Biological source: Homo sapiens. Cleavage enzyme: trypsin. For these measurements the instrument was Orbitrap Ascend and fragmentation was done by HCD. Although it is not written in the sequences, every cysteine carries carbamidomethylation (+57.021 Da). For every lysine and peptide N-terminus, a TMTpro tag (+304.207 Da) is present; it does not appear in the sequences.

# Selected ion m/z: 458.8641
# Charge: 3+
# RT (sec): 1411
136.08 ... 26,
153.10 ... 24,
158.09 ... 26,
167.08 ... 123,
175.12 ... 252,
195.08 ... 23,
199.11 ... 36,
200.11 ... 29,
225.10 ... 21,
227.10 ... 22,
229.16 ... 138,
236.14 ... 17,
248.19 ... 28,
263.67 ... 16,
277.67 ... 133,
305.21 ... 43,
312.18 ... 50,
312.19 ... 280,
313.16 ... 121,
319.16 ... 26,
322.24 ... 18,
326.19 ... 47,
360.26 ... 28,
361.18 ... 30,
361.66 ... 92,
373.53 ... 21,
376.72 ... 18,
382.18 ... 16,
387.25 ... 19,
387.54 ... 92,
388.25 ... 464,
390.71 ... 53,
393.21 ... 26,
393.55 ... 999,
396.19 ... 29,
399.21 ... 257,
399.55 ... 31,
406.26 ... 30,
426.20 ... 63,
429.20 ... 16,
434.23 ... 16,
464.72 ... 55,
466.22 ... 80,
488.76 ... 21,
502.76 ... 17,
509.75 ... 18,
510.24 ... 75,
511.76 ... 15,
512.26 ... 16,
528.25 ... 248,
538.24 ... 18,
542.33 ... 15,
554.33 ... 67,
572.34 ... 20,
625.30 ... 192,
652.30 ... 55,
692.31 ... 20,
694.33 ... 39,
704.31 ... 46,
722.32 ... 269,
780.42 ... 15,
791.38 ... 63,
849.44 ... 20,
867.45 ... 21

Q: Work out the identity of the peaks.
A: 175.12 is y1 +R; 312.18 is y2 +H; 399.21 is y3 +S; 200.11 is y3++; 528.25 is y4 +E; 625.30 is y5 +P; 313.16 is y5++; 158.09 is y1-NH3; 382.18 is y3-NH3; 510.24 is y4-H2O; 694.33 is y6-H3PO4; 791.38 is y7-H3PO4; 396.19 is y7-H3PO4++; 652.30 is b3-H3PO4; 426.20 is precursor-H3PO4+++; 305.21 is whole tag

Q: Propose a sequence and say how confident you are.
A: T[Phospho]PS[Phospho]PESHR
Assignment confidence: 0.99
Other possibilities: n/a

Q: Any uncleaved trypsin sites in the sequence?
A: No, none.